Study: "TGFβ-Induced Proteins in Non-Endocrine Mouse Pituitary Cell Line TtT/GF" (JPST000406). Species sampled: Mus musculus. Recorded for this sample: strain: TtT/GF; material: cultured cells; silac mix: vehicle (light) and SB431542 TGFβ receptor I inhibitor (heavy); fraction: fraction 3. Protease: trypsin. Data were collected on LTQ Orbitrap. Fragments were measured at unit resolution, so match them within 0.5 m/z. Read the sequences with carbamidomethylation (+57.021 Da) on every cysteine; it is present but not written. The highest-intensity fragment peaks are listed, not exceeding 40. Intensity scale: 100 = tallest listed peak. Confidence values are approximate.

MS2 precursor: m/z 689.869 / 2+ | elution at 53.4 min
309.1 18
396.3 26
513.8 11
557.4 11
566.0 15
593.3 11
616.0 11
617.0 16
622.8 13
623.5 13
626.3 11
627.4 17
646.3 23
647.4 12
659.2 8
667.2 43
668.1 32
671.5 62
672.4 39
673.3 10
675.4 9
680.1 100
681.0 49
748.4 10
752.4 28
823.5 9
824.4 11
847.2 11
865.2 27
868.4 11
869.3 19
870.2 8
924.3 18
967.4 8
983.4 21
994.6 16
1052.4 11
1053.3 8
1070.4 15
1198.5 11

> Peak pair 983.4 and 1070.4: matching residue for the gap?
The difference is 87.0, which corresponds to serine (S), residue mass 87.0.

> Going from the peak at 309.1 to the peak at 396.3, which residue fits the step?
Spacing 87.2 -> serine (S), residue mass 87.0.

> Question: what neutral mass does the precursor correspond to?
Mass (neutral) 1377.723 Da, computed as (m/z − 1.00728) × 2.

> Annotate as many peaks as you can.
y3 +GAR[Label:13C(6)] at 309.1; y4 +S at 396.3; y6 +NL at 623.5; y7 +E at 752.4; y8 +I at 865.2; y9 +E at 994.6; b6 at 627.4; b9 +ENL at 983.4; b10 +S at 1070.4; b12 +GA at 1198.5; b10-18 at 1052.4; b10-18 M+1 at 1053.3

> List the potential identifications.
IAEAEIENLSGAR[Label:13C(6)]
Estimated probability: 99%
Competing matches: n/a

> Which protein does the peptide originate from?
Deubiquitinase OTUD6B (Otud6b, Q8K2H2), residues 120 to 132.

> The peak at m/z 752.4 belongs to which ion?
At m/z 752.4 the ion is y7, which denotes the last 7 residues (ENLSGAR), charge 1+.

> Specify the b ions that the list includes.
b6, b9, b10 and b12.

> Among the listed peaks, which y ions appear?
y3, y4, y6, y7, y8 and y9.